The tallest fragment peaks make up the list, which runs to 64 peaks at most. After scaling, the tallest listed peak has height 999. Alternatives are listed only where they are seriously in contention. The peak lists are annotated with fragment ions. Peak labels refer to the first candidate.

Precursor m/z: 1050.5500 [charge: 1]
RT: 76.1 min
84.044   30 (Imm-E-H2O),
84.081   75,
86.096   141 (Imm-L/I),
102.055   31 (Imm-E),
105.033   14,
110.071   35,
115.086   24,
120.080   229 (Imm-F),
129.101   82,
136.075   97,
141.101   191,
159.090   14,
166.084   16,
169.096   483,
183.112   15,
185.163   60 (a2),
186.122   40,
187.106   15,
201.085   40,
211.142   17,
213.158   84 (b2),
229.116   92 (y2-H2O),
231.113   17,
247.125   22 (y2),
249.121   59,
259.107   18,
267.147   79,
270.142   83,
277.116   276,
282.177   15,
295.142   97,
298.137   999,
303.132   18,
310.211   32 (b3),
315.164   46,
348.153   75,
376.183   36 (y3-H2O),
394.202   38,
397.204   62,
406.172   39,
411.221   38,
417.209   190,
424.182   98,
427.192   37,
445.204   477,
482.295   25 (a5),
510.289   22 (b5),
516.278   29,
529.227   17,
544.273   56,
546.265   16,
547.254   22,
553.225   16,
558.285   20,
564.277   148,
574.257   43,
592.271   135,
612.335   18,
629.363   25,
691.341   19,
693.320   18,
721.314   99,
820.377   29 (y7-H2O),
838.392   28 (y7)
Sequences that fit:
- VLPAEFFEV, 0.90
PTMs: none | Monoisotopic mass: 1049.5433 Da | Mass error: -0.6 ppm | Protein: Nuclear pore membrane glycoprotein 210 (NUP210, Q8TEM1) | Location: 391-399 | Protein's organism: Homo sapiens | Precursor neutral mass: 1049.543 Da

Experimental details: The sample analysed here came from Homo sapiens. The experiment did not involve protease digestion of the sample. Instrument of acquisition: Q Exactive.